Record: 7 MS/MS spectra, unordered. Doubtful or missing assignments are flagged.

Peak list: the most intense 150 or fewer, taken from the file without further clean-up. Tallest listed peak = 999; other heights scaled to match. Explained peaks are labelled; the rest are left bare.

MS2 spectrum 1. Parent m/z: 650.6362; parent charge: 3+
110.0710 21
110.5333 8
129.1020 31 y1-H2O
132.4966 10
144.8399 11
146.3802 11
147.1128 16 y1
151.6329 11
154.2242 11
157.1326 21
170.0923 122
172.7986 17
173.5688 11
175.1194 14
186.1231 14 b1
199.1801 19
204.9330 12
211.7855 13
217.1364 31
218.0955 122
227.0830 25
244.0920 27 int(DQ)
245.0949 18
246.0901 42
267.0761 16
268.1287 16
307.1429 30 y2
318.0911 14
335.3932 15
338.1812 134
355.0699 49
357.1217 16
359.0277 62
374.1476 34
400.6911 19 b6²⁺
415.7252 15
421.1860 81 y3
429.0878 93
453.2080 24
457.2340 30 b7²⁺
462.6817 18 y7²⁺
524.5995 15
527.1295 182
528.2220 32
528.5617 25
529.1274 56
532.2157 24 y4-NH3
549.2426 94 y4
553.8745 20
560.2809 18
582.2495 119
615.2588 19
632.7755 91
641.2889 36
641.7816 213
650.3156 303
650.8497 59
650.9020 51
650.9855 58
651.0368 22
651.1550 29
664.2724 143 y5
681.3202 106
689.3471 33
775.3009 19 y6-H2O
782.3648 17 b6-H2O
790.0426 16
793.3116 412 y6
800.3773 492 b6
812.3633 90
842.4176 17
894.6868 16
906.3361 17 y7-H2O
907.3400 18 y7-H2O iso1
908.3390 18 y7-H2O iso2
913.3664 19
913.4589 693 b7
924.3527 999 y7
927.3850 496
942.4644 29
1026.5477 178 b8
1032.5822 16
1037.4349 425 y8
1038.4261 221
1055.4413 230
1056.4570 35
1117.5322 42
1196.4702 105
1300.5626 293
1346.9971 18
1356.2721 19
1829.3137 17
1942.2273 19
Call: [+57.0215]-KLEEDQIIMEDQNC[+57.0215]K
P(correct): 0.40
Alternatives: K[+57.0215]LEEDQIIMEDQNC[+57.0215]K, 0.30; KLE[+57.0215]EDQIIMEDQNC[+57.0215]K, 0.05; KLEE[+57.0215]DQIIMEDQNC[+57.0215]K, 0.05
Protein match: Myosin-9 (Myh9, Q8VDD5); Residues: 975-989

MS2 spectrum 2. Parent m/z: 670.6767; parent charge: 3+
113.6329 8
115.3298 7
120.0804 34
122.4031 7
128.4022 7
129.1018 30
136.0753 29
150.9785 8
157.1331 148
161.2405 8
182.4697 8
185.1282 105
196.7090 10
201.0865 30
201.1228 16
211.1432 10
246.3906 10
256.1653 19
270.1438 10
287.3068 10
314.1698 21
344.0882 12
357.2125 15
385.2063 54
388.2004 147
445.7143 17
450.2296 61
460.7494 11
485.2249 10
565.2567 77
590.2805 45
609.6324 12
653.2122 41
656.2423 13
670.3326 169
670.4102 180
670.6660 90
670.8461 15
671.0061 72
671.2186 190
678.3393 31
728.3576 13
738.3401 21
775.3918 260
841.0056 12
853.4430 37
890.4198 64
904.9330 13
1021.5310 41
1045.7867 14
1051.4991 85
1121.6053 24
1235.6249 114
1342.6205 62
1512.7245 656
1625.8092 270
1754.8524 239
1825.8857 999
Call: no reliable match

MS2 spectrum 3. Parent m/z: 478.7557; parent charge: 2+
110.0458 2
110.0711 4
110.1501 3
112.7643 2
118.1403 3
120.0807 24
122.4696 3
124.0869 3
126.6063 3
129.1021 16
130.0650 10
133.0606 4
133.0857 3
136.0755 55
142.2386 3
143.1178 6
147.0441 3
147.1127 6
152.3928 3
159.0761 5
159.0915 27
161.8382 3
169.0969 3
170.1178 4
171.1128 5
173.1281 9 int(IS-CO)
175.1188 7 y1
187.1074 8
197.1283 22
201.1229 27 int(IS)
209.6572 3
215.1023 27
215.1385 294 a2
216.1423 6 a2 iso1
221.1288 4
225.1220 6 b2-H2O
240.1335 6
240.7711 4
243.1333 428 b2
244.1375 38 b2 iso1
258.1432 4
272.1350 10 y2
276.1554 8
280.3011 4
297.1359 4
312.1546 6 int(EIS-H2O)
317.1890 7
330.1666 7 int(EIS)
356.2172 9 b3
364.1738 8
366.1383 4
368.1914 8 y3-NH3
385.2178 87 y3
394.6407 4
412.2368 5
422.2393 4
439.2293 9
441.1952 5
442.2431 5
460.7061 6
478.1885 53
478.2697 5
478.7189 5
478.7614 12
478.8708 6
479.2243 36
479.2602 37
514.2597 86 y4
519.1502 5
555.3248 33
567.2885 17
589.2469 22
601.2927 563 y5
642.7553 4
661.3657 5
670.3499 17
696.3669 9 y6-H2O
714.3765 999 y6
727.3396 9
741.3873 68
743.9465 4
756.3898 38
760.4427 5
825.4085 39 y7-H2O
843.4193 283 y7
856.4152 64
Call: IEISELN[-17.0265]R
P(correct): 0.70

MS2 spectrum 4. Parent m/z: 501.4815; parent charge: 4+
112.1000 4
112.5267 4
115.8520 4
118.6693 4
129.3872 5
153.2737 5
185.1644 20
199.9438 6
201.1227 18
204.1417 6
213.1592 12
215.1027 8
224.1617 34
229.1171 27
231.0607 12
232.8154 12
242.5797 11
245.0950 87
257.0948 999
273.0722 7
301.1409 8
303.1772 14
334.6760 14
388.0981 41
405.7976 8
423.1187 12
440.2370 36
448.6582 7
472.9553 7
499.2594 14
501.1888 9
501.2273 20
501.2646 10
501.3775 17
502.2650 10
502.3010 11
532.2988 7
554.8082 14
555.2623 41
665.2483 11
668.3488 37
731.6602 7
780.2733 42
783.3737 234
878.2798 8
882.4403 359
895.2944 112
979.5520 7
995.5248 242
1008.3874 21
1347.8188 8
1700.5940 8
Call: not identified

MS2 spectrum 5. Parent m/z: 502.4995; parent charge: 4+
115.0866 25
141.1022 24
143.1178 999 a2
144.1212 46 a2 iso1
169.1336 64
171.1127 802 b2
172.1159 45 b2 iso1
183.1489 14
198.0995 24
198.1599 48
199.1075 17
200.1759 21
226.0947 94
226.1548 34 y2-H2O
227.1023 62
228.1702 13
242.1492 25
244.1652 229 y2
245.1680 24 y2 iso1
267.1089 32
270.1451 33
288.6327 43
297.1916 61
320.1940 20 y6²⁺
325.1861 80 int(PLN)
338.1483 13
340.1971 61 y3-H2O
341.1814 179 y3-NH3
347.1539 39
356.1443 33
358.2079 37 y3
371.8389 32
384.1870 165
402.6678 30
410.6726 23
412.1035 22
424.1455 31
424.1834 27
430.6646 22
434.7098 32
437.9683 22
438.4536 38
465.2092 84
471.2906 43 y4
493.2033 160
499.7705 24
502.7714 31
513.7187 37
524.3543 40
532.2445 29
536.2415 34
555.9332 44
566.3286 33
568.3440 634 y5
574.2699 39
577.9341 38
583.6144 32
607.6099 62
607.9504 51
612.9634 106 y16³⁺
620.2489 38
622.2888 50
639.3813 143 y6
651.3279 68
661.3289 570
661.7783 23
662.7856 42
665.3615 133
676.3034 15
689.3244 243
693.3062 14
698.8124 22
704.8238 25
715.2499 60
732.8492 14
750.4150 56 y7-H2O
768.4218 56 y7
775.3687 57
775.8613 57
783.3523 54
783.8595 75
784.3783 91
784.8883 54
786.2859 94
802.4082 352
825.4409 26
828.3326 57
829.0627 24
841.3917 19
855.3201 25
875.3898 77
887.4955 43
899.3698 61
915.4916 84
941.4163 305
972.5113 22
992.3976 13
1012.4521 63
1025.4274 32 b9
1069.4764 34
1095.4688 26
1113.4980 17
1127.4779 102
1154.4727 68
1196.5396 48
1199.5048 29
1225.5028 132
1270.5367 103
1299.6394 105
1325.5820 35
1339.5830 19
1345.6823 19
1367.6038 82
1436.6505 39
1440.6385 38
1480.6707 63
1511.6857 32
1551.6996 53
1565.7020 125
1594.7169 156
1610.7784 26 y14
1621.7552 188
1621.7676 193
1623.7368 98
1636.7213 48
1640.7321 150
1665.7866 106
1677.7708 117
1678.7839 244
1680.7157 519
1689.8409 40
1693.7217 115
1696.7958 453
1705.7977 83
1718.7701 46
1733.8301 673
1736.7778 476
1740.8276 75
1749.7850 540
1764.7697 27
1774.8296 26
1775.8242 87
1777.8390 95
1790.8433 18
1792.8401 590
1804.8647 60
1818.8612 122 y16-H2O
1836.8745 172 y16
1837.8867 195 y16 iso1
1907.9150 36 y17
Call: VAPEEHPVLLTEAPLNPK and an iron(III) ion in place of three protons (+52.911 Da), position not fixed by the fragments
P(correct): 0.40

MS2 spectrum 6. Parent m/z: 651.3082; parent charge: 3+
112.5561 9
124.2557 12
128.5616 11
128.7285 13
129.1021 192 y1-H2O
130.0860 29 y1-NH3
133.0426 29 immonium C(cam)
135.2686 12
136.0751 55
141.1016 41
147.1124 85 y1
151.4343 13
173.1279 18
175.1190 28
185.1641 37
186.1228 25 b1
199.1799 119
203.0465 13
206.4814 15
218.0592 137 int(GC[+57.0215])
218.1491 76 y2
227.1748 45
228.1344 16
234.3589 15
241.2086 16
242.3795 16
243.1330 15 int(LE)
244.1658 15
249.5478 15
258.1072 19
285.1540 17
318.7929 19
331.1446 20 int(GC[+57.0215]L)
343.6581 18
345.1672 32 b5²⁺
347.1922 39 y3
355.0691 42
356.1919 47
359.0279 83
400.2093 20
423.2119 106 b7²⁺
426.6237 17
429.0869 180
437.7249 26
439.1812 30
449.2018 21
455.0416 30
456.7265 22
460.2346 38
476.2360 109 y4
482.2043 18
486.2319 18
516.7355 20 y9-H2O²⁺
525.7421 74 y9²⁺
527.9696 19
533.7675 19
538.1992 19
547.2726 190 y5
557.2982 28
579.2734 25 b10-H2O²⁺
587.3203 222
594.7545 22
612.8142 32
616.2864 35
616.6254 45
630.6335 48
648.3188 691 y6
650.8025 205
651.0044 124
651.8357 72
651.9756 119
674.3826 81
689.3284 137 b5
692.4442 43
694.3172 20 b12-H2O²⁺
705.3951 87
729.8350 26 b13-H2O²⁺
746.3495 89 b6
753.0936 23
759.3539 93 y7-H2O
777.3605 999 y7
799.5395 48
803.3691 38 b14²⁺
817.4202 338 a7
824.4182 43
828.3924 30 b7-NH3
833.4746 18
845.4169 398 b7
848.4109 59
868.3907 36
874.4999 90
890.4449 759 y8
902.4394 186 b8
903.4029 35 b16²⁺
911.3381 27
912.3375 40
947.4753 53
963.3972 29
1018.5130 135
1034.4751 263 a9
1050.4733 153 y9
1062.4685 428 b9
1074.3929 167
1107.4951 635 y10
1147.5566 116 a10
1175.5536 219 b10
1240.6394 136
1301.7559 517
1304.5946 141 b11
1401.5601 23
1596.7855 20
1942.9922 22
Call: [+57.0215]-KKMEDGVGC[+57.0215]LETAEEAK
P(correct): 0.35
Alternatives: KKM[+57.0215]EDGVGC[+57.0215]LETAEEAK, 0.15; K[+57.0215]KMEDGVGC[+57.0215]LETAEEAK, 0.05; KKME[+57.0215]DGVGC[+57.0215]LETAEEAK, 0.05

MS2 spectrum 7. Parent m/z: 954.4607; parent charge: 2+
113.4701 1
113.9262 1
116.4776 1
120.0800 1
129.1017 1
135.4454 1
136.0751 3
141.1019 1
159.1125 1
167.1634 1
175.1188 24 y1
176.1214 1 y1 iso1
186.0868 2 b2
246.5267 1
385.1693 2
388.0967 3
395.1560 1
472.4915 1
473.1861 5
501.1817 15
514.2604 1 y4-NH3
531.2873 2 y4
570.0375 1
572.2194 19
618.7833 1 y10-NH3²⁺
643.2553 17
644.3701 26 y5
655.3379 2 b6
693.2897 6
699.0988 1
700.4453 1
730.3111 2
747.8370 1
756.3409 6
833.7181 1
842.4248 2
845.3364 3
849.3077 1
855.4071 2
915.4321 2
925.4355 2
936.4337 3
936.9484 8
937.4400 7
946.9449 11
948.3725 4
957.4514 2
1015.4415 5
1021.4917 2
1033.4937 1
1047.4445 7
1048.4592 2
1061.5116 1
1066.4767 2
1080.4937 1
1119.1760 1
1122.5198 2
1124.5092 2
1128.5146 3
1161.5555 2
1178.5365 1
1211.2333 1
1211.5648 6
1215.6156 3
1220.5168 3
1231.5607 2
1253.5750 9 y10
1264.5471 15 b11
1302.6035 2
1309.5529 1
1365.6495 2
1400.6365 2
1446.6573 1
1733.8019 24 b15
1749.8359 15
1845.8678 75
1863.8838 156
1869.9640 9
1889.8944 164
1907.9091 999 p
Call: ANLQIDQINTDLNLER + a calcium ion in place of two protons (+37.947 Da) (site open)
P(correct): 0.40

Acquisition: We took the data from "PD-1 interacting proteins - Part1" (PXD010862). Sample source (organism): Mus musculus. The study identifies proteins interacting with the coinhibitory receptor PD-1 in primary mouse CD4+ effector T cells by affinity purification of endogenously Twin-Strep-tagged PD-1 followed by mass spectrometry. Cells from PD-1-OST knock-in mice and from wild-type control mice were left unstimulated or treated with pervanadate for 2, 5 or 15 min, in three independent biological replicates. Digestion protease: trypsin. Source instrument: Orbitrap Fusion Lumos. The software merged each recognised isotope cluster into one peak at charge 1.